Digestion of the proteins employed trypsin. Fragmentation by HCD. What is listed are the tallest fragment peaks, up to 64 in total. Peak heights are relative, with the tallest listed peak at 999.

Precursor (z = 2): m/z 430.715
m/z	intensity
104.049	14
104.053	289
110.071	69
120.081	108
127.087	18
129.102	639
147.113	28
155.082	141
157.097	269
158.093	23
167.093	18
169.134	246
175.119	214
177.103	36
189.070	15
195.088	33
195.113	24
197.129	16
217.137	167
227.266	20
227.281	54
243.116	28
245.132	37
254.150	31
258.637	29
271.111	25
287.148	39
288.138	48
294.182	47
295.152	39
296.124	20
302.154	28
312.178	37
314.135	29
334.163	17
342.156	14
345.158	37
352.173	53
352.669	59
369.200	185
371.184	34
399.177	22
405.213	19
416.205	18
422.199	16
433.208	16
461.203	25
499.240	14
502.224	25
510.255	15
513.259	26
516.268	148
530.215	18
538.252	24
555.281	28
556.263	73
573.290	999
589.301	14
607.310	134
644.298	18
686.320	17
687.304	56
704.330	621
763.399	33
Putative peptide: (+43.01)-LMGFGHR [80%]; something else [20%]
Precursor neutral mass: 859.415 Da
Fragment assignments: 175.12 y1, 312.18 y2, 369.20 y3, 516.27 y4, 258.64 y4^2, 573.29 y5, 287.15 y5^2, 704.33 y6, 352.67 y6^2, 157.10 b1, 288.14 b2, 345.16 b3, 158.09 y1-17, 295.15 y2-17, 352.17 y3-17, 499.24 y4-17, 556.26 y5-17, 687.30 y6-17, 129.10 a1, 422.20 p-17^2, 167.09 GH-28 internal, 189.07 MG internal, 195.09 GH internal, 342.16 FGH internal, 399.18 GFGH internal, 104.05 immonium M, 110.07 immonium H, 120.08 immonium F